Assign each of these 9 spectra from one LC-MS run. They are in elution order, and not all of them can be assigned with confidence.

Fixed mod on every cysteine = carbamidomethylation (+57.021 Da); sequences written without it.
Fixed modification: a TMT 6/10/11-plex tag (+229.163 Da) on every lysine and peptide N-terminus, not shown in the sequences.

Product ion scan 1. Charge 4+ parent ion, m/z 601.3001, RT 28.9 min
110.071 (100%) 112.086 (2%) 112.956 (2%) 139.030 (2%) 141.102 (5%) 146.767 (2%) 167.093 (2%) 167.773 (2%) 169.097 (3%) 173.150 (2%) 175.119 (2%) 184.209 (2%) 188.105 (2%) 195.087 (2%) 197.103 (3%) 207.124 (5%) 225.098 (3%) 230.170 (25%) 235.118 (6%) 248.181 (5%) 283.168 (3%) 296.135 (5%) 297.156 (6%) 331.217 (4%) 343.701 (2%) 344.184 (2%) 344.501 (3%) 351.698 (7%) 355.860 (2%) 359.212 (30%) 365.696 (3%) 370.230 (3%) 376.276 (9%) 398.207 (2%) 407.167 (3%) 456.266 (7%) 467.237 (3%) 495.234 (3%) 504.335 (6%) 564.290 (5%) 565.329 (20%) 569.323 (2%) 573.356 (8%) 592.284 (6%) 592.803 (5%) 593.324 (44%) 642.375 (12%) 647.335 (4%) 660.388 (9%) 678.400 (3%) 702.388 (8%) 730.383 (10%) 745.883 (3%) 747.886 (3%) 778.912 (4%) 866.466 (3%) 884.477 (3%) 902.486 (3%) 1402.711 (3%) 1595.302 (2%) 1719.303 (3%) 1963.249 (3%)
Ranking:
- EPHHPAQTGHVSHSS(ph)QK (prob. 55%)
- EPHHPAQTGHVS(ph)HSSQK (prob. 30%)
- EPHHPAQTGHVSHS(ph)SQK (prob. 5%)
- EPHHPAQT(ph)GHVSHSSQK (prob. 5%)
The peaks do not settle the modification site.
Fragment assignments (top candidate):
110.071  imm(H)
593.324  b3
359.212  b1
230.170  whole tag
565.329  a3
730.383  b4
660.388  y4-H3PO4
376.276  y1
573.356  y3-H3PO4
702.388  a4
456.266  b2
592.284  int(PAQTGH)
235.118  int(PH)
504.335  y2
297.156  int(PAQ)
564.290  b8^2
141.102  int(PA-CO)
296.135  int(TGH)
592.803  b9^2
207.124  int(PH-CO)
331.217  a1
884.477  y6-H3PO4
197.103  int(SH-CO)
225.098  int(SH)
365.696  b4^2
169.097  int(PA)
1402.711  b11-H2O
167.093  int(GH-CO)
195.087  int(GH)

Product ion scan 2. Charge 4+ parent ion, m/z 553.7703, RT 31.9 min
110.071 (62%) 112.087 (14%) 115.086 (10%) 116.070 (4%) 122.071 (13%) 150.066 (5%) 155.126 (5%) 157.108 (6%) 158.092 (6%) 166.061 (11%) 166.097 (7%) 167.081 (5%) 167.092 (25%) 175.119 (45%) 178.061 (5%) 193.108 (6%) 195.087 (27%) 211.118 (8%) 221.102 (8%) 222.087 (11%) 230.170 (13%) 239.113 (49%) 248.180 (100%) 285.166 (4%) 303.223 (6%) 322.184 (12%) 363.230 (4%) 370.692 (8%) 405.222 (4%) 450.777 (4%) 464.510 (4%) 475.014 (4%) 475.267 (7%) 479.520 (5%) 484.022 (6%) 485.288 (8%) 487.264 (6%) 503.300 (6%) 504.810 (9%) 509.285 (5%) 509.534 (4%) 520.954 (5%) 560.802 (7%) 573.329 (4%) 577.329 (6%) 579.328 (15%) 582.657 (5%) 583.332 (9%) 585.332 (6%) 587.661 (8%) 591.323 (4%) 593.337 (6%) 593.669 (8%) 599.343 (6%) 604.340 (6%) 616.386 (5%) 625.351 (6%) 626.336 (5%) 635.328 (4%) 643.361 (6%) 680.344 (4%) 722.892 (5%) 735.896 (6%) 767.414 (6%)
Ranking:
- THTTALAGRS(ph)PS(ph)PASGRR (prob. 50%)
- T(ph)HTTALAGRSPS(ph)PASGRR (prob. 20%)
- THTT(ph)ALAGRSPS(ph)PASGRR (prob. 10%)
- THT(ph)TALAGRSPS(ph)PASGRR (prob. 5%)
The peaks do not settle the modification site.
Fragment assignments (top candidate):
110.071  imm(H)
175.119  y1
112.087  imm(R-NH3)
230.170  whole tag
322.184  y6^2
475.267  y4
643.361  y6
625.351  y6-H2O
157.108  y1-H2O
303.223  a1
604.340  b10-H3PO4^2
158.092  y1-NH3
626.336  y6-NH3
405.222  y8-H3PO4^2
285.166  b3^2

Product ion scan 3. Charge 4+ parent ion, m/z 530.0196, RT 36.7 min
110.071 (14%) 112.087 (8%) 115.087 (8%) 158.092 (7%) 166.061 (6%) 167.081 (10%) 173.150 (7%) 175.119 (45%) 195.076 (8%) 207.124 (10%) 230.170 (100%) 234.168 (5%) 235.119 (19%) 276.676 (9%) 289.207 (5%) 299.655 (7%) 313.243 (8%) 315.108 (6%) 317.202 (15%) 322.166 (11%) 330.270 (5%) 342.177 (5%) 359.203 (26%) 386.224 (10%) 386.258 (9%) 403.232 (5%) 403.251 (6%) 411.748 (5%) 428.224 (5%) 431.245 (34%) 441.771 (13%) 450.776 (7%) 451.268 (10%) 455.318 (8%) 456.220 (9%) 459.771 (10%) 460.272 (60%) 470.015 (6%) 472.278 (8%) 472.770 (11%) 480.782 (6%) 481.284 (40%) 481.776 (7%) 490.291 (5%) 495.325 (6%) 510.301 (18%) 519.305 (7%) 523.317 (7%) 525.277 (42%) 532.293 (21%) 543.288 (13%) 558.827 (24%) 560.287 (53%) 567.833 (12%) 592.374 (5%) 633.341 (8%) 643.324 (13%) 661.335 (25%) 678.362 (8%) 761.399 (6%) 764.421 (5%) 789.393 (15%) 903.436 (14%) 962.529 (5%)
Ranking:
- SNETQNPHKPS(ph)PSR (prob. 99%)
Fragment assignments:
230.170  whole tag
560.287  b3
175.119  y1
525.277  y5-H3PO4
431.245  b2
359.203  y3
661.335  b4
558.827  y8-H3PO4^2
532.293  a3
235.119  int(PH)
510.301  y7-H3PO4^2
317.202  b1
789.393  b5
110.071  imm(H)
903.436  b6
643.324  b4-H2O
441.771  y6-H3PO4^2
207.124  int(PH-CO)
112.087  imm(R-NH3)
633.341  a4
455.318  int(KP)
158.092  y1-NH3
761.399  a5
403.251  a2
495.325  int(HK)
289.207  a1
428.224  y4-H3PO4
342.177  y3-NH3
592.374  int(PHK)

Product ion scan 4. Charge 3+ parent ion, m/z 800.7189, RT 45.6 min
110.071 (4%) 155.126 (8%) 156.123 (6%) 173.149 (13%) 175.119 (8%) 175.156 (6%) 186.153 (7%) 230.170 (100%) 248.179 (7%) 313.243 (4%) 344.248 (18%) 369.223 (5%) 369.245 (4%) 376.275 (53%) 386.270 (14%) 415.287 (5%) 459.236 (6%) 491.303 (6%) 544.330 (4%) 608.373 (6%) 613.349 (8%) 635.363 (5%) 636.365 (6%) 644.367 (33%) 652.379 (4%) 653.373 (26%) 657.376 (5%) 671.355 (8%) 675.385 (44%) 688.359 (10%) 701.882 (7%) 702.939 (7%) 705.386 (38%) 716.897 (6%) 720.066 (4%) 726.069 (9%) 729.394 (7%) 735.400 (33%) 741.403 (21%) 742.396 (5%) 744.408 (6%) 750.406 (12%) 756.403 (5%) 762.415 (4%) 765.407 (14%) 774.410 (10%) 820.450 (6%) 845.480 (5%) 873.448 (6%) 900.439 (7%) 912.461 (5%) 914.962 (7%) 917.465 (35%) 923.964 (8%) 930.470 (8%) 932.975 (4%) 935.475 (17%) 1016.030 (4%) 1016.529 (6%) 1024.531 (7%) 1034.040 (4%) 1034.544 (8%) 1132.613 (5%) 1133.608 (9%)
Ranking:
- RSYS(ph)PDGKES(ph)PSDK (prob. 95%)
Fragment assignments:
230.170  whole tag
376.275  y1
675.385  y4
705.386  b4-H3PO4
917.465  b6-H3PO4
644.367  y8-H3PO4^2
386.270  b1
750.406  y10-H3PO4^2
701.882  y9-H3PO4^2
608.373  a3
491.303  y2
636.365  b3
873.448  y6-H3PO4
744.408  y5-H3PO4
459.236  b6-H3PO4^2
657.376  y4-H2O
756.403  int(PDGKE)
544.330  int(GKE)

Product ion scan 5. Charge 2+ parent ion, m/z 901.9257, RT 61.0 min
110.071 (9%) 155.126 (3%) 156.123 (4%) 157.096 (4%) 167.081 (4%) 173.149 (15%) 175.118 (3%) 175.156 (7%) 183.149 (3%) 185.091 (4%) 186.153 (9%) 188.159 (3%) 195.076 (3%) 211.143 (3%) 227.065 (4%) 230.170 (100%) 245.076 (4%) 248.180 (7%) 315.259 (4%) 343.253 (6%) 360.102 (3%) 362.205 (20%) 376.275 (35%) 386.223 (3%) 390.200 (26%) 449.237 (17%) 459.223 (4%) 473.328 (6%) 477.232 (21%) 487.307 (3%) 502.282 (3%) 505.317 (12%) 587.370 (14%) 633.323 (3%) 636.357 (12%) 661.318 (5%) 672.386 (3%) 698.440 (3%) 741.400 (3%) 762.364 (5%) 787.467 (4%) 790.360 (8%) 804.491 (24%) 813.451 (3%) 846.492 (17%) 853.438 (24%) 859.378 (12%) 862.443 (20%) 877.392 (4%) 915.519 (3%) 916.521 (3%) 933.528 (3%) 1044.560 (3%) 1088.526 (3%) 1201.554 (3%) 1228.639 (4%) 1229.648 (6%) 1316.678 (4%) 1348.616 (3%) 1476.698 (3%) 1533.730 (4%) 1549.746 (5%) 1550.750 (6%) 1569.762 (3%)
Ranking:
- CSPSES(ph)PLMEK (prob. 99%)
Fragment assignments:
230.170  whole tag
376.275  y1
390.200  b1
477.232  b2
362.205  a1
846.492  y5
449.237  a2
859.378  b6-H3PO4
505.317  y2
636.357  y3
790.360  b5
1229.648  y9-H3PO4 13C
661.318  b4
762.364  a5
1228.639  y9-H3PO4
459.223  b2-H2O
916.521  y6-H3PO4 13C
487.307  y2-H2O
1044.560  y7-H3PO4
915.519  y6-H3PO4
633.323  a4

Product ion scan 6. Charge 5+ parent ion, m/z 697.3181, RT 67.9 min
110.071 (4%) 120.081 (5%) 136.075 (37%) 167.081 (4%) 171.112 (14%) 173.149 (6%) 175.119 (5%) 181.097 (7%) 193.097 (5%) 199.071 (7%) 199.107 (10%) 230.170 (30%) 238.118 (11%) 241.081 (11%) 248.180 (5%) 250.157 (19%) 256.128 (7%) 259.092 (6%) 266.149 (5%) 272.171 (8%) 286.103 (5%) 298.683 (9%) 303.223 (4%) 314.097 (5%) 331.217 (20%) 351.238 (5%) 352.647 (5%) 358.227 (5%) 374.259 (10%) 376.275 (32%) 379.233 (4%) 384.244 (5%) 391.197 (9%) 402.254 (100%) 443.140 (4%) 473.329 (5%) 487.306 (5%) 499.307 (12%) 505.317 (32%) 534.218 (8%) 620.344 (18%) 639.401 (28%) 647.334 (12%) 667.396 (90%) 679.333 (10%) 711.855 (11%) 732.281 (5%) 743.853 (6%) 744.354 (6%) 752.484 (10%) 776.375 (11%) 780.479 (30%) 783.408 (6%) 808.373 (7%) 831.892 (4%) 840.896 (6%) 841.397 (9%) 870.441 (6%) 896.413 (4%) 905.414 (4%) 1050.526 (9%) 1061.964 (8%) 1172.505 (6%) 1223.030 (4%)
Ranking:
- TAPPALPT(ph)GYDSEEEEESRPM(ox)SYDEK (prob. 40%)
- TAPPALPTGYDS(ph)EEEEESRPM(ox)SYDEK (prob. 35%)
- TAPPALPTGY(ph)DSEEEEESRPM(ox)SYDEK (prob. 20%)
The peaks do not settle the modification site.
Fragment assignments (top candidate):
402.254  b2
667.396  b5
136.075  imm(Y)
376.275  y1
505.317  y2
780.479  b6
230.170  whole tag
639.401  a5
331.217  b1
620.344  y3
647.334  y9-CH4SO^2
499.307  b3
776.375  y11-CH4SO^2
711.855  y10-CH4SO^2
241.081  int(EE-H2O)
679.333  y9^2
752.484  a6
374.259  a2
1050.526  y7-CH4SO
808.373  y11^2
259.092  int(EE)
744.354  y10^2 13C
743.853  y10^2
783.408  y4
870.441  y5
266.149  int(APP)
487.306  y2-H2O
384.244  b2-H2O
303.223  a1
379.233  int(PPAL)

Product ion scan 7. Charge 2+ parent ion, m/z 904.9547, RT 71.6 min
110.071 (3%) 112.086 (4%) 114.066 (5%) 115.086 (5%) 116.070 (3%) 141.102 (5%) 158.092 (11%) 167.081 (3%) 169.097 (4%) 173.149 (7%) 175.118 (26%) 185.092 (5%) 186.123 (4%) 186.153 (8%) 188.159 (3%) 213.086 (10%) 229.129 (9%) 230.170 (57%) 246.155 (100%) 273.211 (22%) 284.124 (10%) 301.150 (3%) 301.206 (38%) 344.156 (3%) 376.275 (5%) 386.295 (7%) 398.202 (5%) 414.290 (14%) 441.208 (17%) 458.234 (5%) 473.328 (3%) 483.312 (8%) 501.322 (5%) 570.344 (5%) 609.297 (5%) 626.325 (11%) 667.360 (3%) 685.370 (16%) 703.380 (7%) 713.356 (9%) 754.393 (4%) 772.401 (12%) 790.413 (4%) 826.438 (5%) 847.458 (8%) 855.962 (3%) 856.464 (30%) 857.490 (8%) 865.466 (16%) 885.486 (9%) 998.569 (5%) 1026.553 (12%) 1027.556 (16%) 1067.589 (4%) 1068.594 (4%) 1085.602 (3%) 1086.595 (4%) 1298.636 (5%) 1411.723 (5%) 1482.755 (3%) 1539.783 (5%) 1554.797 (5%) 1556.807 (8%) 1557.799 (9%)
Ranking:
- ALSS(ph)DSILSPAPDAR (prob. 70%)
- ALSSDS(ph)ILSPAPDAR (prob. 25%)
The peaks do not settle the modification site.
Fragment assignments (top candidate):
246.155  y2
230.170  whole tag
301.206  b1
175.118  y1
273.211  a1
441.208  y4-NH3
685.370  b5-H3PO4
414.290  b2
772.401  b6-H3PO4
1026.553  y10
158.092  y1-NH3
626.325  y6
284.124  int(APD)
213.086  int(PD)
229.129  y2-NH3
713.356  y7
885.486  b7-H3PO4
483.312  b3-H2O
386.295  a2
826.438  y8
141.102  int(PA-CO)
609.297  y6-NH3
185.092  int(SP)
501.322  b3
998.569  b8-H3PO4
570.344  b4-H3PO4
458.234  y4
169.097  int(PA)
112.086  imm(R-NH3)
167.081  int(SP-H2O)
473.328  a3
344.156  y3-NH3
855.962  prec-H3PO4^2
1085.602  b9-H3PO4

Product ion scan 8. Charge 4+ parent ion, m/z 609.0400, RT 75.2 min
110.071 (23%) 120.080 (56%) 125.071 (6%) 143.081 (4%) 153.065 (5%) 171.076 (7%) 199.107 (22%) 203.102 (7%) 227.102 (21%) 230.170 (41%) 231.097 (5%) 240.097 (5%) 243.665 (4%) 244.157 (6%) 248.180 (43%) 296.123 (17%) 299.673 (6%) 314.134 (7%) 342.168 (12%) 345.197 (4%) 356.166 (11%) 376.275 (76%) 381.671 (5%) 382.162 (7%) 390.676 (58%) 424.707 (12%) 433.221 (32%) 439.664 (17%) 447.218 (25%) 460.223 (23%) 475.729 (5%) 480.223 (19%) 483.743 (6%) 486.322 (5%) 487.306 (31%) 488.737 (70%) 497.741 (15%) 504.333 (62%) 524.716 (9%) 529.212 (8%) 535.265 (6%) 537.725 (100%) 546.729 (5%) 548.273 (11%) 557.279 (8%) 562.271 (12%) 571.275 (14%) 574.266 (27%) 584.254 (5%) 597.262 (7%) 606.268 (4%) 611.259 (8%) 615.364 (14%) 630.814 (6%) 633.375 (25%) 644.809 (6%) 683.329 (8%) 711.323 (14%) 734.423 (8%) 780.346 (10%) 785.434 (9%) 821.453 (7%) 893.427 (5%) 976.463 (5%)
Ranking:
- DDNHS(ph)LTFFPESTEQK (prob. 99%)
Fragment assignments:
537.725  b7-H2O^2
376.275  y1
504.333  y2
390.676  b5-H3PO4^2
120.080  imm(F)
230.170  whole tag
487.306  y2-NH3
574.266  b3
447.218  b6-H3PO4^2
633.375  y3
110.071  imm(H)
460.223  b2
199.107  int(PE-CO)
227.102  int(PE)
439.664  b5^2
296.123  int(PES-H2O)
497.741  b7-H3PO4^2
711.323  b4
571.275  b8-H3PO4^2
615.364  y3-H2O
356.166  b4^2
780.346  b5-H3PO4
611.259  b8-H2O^2
683.329  a4
734.423  y4
821.453  y5
314.134  int(PES)
203.102  int(TE-CO)
644.809  b9-H3PO4^2
244.157  y2-NH3^2
546.729  b7^2
231.097  int(TE)
486.322  y2-H2O
893.427  b6-H3PO4
345.197  b1

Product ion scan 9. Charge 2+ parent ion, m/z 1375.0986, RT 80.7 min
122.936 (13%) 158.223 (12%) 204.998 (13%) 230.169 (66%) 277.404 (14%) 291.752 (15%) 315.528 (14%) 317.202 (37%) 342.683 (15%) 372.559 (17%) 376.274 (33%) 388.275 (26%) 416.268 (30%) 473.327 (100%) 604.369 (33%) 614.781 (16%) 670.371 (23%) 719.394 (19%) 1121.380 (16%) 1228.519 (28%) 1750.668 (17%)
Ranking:
- SVAS(ph)NQSEM(ox)EFSS(ph)LQDMPK (prob. 15%)
- SVAS(ph)NQS(ph)EM(ox)EFSSLQDMPK (prob. 15%)
- SVAS(ph)NQSEM(ox)EFS(ph)SLQDMPK (prob. 15%)
- SVASNQS(ph)EM(ox)EFSS(ph)LQDMPK (prob. 15%)
The peaks do not settle the modification site.
Fragment assignments (top candidate):
473.327  y2
230.169  whole tag
317.202  b1
604.369  y3
376.274  y1
416.268  b2
388.275  a2
670.371  b5-H3PO4
719.394  y4

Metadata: The sample was sourced from Homo sapiens. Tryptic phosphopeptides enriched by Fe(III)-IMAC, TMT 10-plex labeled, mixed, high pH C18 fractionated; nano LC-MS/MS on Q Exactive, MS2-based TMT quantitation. Experimental condition: material: biliary tract cancer cells; strain: KKU-100; time: 15 min; extract: Fe(III)-IMAC phosphopeptide enrichment. Peptides were generated by digestion with trypsin. These spectra were measured on Q Exactive.